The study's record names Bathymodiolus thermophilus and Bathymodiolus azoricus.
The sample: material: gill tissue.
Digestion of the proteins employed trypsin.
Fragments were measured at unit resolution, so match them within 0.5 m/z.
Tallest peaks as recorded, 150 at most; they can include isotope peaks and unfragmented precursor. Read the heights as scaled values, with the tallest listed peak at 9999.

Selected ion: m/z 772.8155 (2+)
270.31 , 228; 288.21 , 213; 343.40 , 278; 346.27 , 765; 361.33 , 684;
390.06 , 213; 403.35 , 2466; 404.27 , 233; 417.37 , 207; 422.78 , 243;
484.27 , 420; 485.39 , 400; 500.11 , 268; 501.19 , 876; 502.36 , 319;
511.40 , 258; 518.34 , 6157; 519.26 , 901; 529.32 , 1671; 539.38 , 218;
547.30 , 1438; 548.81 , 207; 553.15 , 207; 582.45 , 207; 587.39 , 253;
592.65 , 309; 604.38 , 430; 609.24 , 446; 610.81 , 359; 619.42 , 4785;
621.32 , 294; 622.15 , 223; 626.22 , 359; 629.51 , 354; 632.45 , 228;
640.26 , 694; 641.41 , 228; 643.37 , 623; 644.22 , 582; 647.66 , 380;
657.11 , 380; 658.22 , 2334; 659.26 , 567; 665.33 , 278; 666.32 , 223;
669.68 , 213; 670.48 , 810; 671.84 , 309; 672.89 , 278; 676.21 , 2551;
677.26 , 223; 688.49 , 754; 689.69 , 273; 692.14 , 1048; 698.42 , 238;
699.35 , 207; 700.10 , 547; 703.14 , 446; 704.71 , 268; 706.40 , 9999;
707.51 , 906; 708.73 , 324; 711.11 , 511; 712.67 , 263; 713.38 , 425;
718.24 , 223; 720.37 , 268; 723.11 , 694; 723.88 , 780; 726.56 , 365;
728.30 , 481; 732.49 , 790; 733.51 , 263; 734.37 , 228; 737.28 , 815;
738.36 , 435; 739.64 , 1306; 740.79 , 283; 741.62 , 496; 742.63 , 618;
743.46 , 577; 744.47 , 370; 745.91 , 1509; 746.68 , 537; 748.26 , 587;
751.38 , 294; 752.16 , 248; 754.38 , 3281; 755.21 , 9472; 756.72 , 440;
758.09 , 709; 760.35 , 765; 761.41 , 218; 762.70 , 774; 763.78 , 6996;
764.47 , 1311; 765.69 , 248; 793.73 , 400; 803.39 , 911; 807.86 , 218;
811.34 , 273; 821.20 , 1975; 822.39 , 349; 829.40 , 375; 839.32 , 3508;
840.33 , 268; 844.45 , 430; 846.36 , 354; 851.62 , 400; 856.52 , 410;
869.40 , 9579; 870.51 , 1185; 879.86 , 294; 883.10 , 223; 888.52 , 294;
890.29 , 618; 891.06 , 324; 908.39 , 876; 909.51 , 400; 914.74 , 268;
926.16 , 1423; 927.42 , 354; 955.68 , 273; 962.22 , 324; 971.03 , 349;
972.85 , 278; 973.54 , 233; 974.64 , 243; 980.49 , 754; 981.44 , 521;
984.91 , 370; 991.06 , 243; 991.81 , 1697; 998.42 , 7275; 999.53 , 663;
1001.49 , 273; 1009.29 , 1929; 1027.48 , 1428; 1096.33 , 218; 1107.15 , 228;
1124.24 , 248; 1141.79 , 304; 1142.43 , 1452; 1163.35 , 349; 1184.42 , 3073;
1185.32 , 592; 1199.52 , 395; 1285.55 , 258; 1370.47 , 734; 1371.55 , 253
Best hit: SGDTWEYSTDGGNR 99%
PTMs: none | Molecular formula: C63H89N19O27 | Error: -0.7 ppm | Cleavages seen: 10 of 13 | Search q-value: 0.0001
Fragment matches: y3 = 346.27 | y4 = 403.35 | y4 13C = 404.27 | y5-NH3 = 501.19 | y5-NH3 13C = 502.36 | y5 = 518.34 | b5-H2O = 529.32 | b5 = 547.30 | y6 = 619.42 | b6-H2O = 658.22 | b6-H2O 13C = 659.26 | b6 = 676.21 | b6 13C = 677.26 | y7 = 706.40 | y7 13C = 707.51 | parent-H2O^2 = 763.78 | b7-H2O = 821.20 | b7-H2O 13C = 822.39 | b7 = 839.32 | b7 13C = 840.33 | y8 = 869.40 | y8 13C = 870.51 | b8-H2O = 908.39 | b8-H2O 13C = 909.51 | b8 = 926.16 | y9 = 998.42 | y9 13C = 999.53 | b9-H2O = 1009.29 | b9 = 1027.48 | b10 = 1142.43 | y10 = 1184.42 | y10 13C = 1185.32 | b11 = 1199.52 | y11 = 1285.55 | b13 = 1370.47 | b13 13C = 1371.55